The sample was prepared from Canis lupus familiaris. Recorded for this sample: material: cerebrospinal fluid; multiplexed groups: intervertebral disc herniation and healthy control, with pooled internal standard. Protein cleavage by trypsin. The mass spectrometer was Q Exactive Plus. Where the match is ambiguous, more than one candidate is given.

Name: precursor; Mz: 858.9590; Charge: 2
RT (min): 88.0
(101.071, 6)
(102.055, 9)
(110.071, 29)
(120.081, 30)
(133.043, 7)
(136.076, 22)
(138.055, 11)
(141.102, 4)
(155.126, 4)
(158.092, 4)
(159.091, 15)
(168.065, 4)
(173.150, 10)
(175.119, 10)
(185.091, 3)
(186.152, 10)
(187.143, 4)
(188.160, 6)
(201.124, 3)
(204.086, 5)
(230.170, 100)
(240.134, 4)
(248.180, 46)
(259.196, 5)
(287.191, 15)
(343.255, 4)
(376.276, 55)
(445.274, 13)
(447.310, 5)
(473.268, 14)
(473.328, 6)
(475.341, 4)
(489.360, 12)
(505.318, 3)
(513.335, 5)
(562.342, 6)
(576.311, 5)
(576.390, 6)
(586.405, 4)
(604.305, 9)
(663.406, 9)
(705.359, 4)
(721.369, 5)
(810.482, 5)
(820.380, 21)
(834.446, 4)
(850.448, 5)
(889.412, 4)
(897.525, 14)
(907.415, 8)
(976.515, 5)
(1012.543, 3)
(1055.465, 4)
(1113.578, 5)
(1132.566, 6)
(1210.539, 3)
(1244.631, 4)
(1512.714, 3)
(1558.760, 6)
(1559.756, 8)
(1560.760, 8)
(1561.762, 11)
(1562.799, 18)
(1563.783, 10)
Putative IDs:
- [+229.1629]-GWMTDSFSSLK[+229.1629]: 0.99
Calculated mass: 1715.8958 Da
Precursor mass error: +4.4 ppm
Matched intensity: 51%
From protein: Apolipoprotein C-III (APOC3, P12279)
Location: 61-71
Organism: Canis lupus
Precursor neutral mass: 1715.903 Da
Residues the ladder does not order: F7-S8
Fragment matches: imm(F) at 120.081, imm(W) at 159.091, intact tag at 230.170, a1 at 259.196, b1 at 287.191, y1 at 376.276, a2 at 445.274, b2 at 473.268, y2 at 489.360, a3 at 576.311, y3 at 576.390, b3 at 604.305, b4 at 705.359, y5 at 810.482, b5 at 820.380, precursor-NH3++ at 850.448, b6-H2O at 889.412, y6 at 897.525, b6 at 907.415, y7 at 1012.543, y8 at 1113.578, b9-H2O at 1210.539, y9 at 1244.631